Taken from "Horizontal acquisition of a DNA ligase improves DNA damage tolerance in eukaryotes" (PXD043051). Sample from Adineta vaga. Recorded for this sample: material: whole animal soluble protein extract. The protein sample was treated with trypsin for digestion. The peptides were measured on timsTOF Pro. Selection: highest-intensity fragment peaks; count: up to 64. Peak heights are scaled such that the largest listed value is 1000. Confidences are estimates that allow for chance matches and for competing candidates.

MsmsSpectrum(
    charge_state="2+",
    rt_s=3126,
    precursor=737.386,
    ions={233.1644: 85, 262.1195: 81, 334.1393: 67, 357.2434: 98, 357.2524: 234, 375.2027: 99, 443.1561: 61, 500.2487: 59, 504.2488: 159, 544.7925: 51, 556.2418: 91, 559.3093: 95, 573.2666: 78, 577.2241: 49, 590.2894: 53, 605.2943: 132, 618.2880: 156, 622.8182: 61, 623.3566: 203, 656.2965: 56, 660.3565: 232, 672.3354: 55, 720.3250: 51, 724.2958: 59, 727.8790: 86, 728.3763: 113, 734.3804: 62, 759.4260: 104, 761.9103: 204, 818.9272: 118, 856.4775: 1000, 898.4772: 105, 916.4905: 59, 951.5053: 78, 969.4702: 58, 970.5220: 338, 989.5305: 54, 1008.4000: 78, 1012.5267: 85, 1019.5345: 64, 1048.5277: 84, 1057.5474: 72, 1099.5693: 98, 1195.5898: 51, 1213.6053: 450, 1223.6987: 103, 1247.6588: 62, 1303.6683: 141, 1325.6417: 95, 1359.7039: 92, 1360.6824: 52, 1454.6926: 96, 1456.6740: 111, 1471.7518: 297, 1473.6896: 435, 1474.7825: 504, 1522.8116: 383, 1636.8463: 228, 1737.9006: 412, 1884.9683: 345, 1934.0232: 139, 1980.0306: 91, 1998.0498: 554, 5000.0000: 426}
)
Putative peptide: IFNENPVTSDPLK
Assignment confidence: leaning, 80%
Also possible: IFNENPVTSDPIK [doubtful, 20%]
The sequence fits with Ile and with Leu.
Neutral mass: 1472.757 Da
Identified fragments, taking the likeliest candidate: 233.1644 is a2 | 357.2524 is y3 | 375.2027 is b3 | 504.2488 is b4 | 559.3093 is y5 | 618.2880 is b5 | 660.3565 is y6 | 672.3354 is y12-NH3^2+ | 728.3763 is precursor-H2O^2+ | 759.4260 is y7 | 856.4775 is y8 | 970.5220 is y9 | 1099.5693 is y10 | 1195.5898 is y11-H2O | 1213.6053 is y11 | 1360.6824 is y12